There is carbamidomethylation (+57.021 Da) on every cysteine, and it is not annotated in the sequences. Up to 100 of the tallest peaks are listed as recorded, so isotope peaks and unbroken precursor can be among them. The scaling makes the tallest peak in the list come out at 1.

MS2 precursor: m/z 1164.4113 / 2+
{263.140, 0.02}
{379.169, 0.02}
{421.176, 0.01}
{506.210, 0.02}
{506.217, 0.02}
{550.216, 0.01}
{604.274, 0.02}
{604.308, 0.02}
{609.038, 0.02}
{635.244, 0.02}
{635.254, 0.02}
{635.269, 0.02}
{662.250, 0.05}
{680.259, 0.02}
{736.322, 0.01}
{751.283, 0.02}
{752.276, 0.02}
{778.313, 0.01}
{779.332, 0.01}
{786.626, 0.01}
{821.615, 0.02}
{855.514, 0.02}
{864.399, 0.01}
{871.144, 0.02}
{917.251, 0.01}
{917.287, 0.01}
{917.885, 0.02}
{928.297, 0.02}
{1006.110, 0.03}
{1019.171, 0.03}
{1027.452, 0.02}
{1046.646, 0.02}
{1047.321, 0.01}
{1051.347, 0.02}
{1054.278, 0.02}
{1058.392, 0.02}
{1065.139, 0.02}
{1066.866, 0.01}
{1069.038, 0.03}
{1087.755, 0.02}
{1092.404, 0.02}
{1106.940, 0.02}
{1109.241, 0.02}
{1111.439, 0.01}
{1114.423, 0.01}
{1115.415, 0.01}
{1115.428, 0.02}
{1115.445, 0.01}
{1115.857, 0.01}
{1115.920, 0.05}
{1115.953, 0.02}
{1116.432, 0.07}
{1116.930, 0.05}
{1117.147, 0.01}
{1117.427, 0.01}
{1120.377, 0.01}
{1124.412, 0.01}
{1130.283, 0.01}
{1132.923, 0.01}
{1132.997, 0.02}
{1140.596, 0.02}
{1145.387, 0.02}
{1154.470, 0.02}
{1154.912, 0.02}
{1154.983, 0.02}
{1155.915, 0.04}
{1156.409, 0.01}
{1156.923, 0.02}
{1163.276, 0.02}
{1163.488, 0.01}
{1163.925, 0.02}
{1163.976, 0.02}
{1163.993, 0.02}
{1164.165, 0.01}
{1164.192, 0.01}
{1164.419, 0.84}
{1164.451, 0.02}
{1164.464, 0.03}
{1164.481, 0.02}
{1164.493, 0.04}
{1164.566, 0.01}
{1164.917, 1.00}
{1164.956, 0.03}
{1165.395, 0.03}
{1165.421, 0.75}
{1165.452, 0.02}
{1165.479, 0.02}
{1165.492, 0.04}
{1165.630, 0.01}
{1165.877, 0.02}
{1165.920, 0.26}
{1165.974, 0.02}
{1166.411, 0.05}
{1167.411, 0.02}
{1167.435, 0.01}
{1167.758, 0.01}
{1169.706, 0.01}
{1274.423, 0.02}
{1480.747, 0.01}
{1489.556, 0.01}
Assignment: FGESEEVEM[Oxidation]EVES[Phospho]DEEDDK
Reliability: fairly confident, 90%
Competing matches: nothing close
Modified residues: oxidation on M9 and phosphorylation on S13
Chemical formula: C90H135N20O48PS
Monoisotopic mass: 2326.8196 Da
Precursor mass error: -5.0 ppm
Backbone bonds with an ion: 8 of 18
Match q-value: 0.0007
Source protein: Splicing factor 3A subunit 1 (SF3A1, Q15459)
Order not fixed by the main ion series: F1-S4, E6-V7, E8-M9, V11-E12, S13-D14, E16-K19
Identified fragments: b4 421.18, y4 506.21, b5 550.22, y5 635.25, y11-H3PO4²⁺ 662.25, b7 778.31, y7 917.29, precursor-H3PO4²⁺ 1115.43, y9 1145.39, precursor-NH3²⁺ 1155.92, precursor-NH3²⁺ iso1 1156.41, precursor²⁺ 1164.42, y10 1274.42

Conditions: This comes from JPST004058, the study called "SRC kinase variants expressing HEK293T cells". Species of origin: Homo sapiens. Experimental condition: strain: HEK293T; material: cell lysate; extract: TiO2 phosphopeptide enrichment. The protease used was trypsin.